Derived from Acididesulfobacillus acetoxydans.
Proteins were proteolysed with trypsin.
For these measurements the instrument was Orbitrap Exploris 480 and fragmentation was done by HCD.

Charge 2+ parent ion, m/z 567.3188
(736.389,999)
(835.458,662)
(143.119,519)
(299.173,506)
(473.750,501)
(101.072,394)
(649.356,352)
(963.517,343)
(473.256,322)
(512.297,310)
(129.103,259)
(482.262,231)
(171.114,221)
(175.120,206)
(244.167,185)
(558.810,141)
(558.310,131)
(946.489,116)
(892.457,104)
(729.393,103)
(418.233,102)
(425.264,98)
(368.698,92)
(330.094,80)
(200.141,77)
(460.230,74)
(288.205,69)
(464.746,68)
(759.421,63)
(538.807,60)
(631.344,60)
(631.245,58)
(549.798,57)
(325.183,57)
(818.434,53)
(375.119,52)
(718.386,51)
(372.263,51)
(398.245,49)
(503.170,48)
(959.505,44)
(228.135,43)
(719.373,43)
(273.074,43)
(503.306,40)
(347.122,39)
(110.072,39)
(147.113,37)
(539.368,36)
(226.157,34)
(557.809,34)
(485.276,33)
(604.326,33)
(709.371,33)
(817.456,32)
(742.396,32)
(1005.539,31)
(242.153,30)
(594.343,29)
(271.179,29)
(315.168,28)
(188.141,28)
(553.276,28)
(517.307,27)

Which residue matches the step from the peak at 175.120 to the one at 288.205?
Measured gap 113.085 versus residue mass 113.084: a match to leucine or isoleucine (L/I).

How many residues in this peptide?
A total of 10 residues.

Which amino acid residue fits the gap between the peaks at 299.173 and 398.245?
Taking the difference yields 99.072, in agreement with valine (V), residue mass 99.068.

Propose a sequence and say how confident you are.
- GIQVSHSHIR | 99%

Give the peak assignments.
175.120: y1 +R
288.205: y2 +I
425.264: y3 +H
512.297: y4 +S
649.356: y5 +H
325.183: y5 2+
736.389: y6 +S
368.698: y6 2+
835.458: y7 +V
418.233: y7 2+
963.517: y8 +Q
482.262: y8 2+
538.807: y9 2+ +I
171.114: b2 +GI
299.173: b3 +Q
398.245: b4 +V
485.276: b5 +S
709.371: b7 +HS
959.505: b9 +HI
631.344: y5-H2O
818.434: y7-NH3
946.489: y8-NH3
473.256: y8-H2O 2+
473.750: y8-NH3 2+
604.326: b6-H2O
143.119: a2
271.179: a3
558.310: prec-H2O 2+
200.141: int. QV-CO
228.135: int. QV
242.153: int. IQ
315.168: int. QVS
101.072: immonium Q
110.072: immonium H
558.810: prec-H2O 2+ isotope

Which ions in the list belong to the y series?
y1, y2, y3, y4, y5, y6, y7, y8 and y9.

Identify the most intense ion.
The ion y6 gives the peak at m/z 736.389; it corresponds to the last 6 residues (SHSHIR), charge 1+.